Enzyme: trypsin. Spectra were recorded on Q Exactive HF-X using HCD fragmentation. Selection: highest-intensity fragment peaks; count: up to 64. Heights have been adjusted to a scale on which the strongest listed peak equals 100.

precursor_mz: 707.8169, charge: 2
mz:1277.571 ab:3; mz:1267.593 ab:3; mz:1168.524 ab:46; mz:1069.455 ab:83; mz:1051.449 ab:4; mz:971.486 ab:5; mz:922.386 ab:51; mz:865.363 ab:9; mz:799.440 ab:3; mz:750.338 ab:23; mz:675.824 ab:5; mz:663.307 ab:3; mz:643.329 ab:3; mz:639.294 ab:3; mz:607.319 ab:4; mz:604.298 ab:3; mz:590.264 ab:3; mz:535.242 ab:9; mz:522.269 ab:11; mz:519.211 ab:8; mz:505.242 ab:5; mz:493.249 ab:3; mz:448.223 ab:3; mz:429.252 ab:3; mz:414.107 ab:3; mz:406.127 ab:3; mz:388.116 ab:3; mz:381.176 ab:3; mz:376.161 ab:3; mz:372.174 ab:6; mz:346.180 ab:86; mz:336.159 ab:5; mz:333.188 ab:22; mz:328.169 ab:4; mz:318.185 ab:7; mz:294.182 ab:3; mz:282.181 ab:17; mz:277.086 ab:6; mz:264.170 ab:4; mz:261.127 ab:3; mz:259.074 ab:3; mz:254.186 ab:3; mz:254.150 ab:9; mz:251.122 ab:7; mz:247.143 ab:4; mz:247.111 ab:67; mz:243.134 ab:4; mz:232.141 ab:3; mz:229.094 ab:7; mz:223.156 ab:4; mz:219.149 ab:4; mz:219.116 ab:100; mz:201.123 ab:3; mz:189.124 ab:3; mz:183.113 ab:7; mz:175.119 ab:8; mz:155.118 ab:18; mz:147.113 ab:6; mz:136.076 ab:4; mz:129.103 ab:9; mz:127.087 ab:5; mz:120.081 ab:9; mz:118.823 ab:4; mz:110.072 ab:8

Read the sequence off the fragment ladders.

The precursor appears at m/z 707.8169 with charge 2+; its neutral mass is 1413.619 Da.

y series, C-terminal residue first, counted from water plus a proton (19.018):
y1 175.119: +156.101 = R
y2 232.141: +57.022 = G
y3 333.188: +101.047 = T
y(n) 663.307: +330.119 = residues left unassigned
y(n) 750.338: +87.031 = S
y(n) 865.363: +115.025 = D
y(n) 922.386: +57.023 = G
y(n) 1069.455: +147.069 = F
y(n) 1168.524: +99.069 = V
y(n) 1267.593: +99.069 = V
Beyond the last y ion, up to the whole peptide (MH+): 147.03 = M(+15.99)

b series from the N-terminal end, starting value H+ (1.007):
b2 247.111: +246.104 = a gap that may be M(+15.99) + V (this step gives no order)
b3 346.180: +99.069 = V
b4 493.249: +147.069 = F

Partial sequence: M[Oxidation]VVFGDS<330.119>TGR.

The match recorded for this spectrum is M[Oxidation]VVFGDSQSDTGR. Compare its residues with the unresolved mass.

- QSD: calculated 330.118, observed 330.119
The whole peptide comes to 1413.619 Da, against 1413.619 measured.

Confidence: 0.99
What each peak is:
219.12  a2
346.18  b3
1069.46  y10
247.11  b2
922.39  y9
1168.52  y11
750.34  y7
333.19  y3
282.18  b3-CH4SO
865.36  y8
120.08  imm(F)
175.12  y1
318.19  a3
183.11  b2-CH4SO
328.17  b3-H2O
219.15  internal-VF-CO
1051.45  y10-H2O
247.14  internal-VF
663.31  y6
232.14  y2
1267.59  y12
429.25  b4-CH4SO
493.25  b4